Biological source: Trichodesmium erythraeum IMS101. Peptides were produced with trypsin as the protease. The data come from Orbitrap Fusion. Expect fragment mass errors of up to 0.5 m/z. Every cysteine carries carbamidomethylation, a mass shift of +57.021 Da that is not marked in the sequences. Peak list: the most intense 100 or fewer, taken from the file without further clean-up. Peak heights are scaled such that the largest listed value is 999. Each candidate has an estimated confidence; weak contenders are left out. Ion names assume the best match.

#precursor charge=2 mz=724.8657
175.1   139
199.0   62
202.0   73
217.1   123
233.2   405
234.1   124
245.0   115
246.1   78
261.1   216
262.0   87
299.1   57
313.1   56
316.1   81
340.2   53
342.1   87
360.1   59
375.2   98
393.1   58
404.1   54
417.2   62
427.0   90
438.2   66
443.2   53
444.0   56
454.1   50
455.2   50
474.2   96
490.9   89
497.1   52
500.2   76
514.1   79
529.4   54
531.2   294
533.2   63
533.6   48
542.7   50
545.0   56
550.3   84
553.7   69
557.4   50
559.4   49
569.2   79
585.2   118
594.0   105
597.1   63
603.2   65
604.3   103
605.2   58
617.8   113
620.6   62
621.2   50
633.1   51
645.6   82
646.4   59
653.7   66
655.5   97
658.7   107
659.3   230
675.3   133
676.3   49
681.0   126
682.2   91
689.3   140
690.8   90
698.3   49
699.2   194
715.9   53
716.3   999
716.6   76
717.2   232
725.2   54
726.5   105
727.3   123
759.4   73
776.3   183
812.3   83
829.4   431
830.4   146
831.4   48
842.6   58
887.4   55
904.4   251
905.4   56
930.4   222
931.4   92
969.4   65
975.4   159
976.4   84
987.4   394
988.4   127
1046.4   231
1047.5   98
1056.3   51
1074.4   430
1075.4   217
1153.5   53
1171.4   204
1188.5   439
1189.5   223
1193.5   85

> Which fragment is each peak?
y(1)	175.1
y(2)	246.1
y(3)	360.1
y(4)	474.2
y(5)	531.2
y(6)	659.3
y(7)	716.3
y(8)	829.4
y(9)	930.4
y(10)	987.4
y(11)	1074.4
y(12)	1188.5
b(2)	261.1
b(3)	375.2
b(10)	975.4
y(3)-H2O	342.1
y(7)-H2O	698.3
y(7)-NH3	699.2
y(10)-H2O	969.4
b(6)-NH3	603.2
a(2)	233.2
p-H2O++	715.9
y(8) isotope	830.4
y(9) isotope	931.4
b(10) isotope	976.4
y(10) isotope	988.4
y(11) isotope	1075.4
y(12) isotope	1189.5

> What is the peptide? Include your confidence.
LFNSGTLGQGNNAR [0.99]

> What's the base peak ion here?
The ion y(7) accounts for m/z 716.3: the last 7 residues (GQGNNAR), charge 1+.

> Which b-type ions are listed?
b2, b3 and b10.

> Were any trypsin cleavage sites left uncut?
No site was missed.

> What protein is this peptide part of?
LamG-like jellyroll fold domain-containing protein (Tery_2255, Q112U0), residues 163 to 176.